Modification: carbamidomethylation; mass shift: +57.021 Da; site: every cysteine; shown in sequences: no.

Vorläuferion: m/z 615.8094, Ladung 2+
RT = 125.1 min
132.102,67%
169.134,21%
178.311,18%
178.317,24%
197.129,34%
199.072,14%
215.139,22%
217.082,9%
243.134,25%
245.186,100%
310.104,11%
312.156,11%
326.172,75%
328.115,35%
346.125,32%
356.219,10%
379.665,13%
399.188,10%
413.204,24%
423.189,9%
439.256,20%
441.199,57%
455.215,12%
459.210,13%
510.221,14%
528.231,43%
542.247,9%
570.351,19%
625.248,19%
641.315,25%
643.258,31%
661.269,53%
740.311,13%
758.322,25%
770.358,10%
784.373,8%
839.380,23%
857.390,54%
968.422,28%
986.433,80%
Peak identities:
- 132.102: y1
- 169.134: internal-PV-28
- 197.129: internal-PV
- 199.072: b2-18
- 215.139: internal-EL-28
- 217.082: b2
- 243.134: internal-EL
- 245.186: y2
- 312.156: internal-DPV
- 326.172: internal-PVE
- 328.115: b3-18
- 346.125: b3
- 356.219: y3-18
- 399.188: internal-SDPV
- 413.204: internal-LSDP
- 439.256: internal-PVEL
- 441.199: b4-18
- 459.210: b4
- 528.231: b5-18
- 570.351: y5
- 643.258: b6-18
- 661.269: b6
- 740.311: b7-18
- 758.322: b7
- 839.380: b8-18
- 857.390: b8
- 968.422: b9-18
- 986.433: b9
Candidates, best first:
1. ESELSDPVELL: 99%
Mods: none
Elemental formula: C53H87N11O22
Share of listed intensity explained: 85%
Bonds covered: 8 of 10
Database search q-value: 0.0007
Protein match: Alpha-1B-glycoprotein (A1BG, P04217)
Location: 481-491
Measured neutral mass: 1229.604 Da

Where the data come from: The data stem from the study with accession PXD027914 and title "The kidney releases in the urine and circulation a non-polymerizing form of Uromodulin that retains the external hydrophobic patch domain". The analysed material came from Homo sapiens. Recorded for this sample: method: Orbitrap Fusion Lumos, chymotrypsin digest, EThcD. The proteins were cleaved with chymotrypsin. Fragmentation = HCD.